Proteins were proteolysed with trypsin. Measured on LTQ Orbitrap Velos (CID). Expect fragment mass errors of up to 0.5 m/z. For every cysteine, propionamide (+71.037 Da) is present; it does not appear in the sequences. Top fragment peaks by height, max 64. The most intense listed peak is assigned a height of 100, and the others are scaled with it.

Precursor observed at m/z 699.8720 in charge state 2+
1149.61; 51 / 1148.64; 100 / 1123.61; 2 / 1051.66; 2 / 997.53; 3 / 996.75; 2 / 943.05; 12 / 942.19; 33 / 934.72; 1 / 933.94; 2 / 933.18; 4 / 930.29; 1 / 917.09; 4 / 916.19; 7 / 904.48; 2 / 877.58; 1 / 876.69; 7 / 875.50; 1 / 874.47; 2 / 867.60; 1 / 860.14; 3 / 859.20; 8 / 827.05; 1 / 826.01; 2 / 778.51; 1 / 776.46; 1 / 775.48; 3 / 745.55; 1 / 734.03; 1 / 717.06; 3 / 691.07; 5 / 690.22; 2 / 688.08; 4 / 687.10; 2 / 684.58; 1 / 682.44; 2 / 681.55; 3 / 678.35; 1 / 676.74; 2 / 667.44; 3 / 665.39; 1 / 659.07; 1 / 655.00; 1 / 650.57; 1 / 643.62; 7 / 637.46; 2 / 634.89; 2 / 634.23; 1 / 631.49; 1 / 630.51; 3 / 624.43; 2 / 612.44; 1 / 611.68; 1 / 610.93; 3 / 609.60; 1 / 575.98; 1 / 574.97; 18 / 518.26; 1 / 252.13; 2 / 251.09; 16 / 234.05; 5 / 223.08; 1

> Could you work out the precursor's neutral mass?
Result 1397.729 Da; calc: (m/z − 1.00728) × 2.

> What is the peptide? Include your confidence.
IHPFEGTVIETR - confident

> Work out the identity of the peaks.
[(251.09, "b2"), (574.97, "y10++"), (643.62, "y11++"), (681.55, "b6"), (691.07, "precursor-H2O++"), (775.48, "y7"), (776.46, "y7 iso1"), (904.48, "y8"), (1148.64, "y10"), (1149.61, "y10 iso1")]

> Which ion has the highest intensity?
m/z 1148.64 represents y10, namely the last 10 residues (PFEGTVIETR), charge 1+.

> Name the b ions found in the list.
b2 and b6.

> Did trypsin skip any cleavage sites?
There are none.

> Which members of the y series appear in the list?
y7, y8, y10 and y11.